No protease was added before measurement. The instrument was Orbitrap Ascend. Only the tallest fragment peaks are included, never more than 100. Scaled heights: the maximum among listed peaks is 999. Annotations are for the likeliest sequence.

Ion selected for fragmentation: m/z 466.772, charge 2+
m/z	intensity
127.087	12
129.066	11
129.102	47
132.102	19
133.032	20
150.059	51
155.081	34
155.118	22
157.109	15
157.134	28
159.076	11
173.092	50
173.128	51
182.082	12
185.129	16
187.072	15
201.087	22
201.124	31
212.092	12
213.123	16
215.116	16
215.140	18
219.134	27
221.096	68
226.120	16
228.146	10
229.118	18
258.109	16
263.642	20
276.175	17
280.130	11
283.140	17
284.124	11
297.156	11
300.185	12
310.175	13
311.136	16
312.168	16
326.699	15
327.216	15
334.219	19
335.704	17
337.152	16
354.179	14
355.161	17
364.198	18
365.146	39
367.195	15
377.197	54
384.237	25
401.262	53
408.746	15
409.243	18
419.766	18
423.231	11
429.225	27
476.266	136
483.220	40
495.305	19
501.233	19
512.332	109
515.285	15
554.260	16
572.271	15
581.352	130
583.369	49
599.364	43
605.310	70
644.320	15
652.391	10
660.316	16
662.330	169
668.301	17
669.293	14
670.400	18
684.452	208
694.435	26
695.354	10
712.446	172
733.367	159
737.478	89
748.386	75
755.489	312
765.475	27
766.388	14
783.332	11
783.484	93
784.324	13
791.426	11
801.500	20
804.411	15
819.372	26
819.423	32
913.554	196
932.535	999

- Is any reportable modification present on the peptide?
  No modification to report.

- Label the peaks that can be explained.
  150.059 (y1 +M) | 221.096 (y2 +A) | 228.146 (b2 +RA) | 327.216 (b3 +V) | 384.237 (b4 +G) | 512.332 (b5 +K) | 599.364 (b6 +S) | 300.185 (b6++) | 712.446 (b7 +L) | 783.484 (b8 +A) | 495.305 (b5-NH3) | 581.352 (b6-H2O) | 694.435 (b7-H2O) | 765.475 (b8-H2O) | 684.452 (a7) | 755.489 (a8) | 932.535 (p)

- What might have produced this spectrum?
  RAVGKSLAM
Match probability: 99%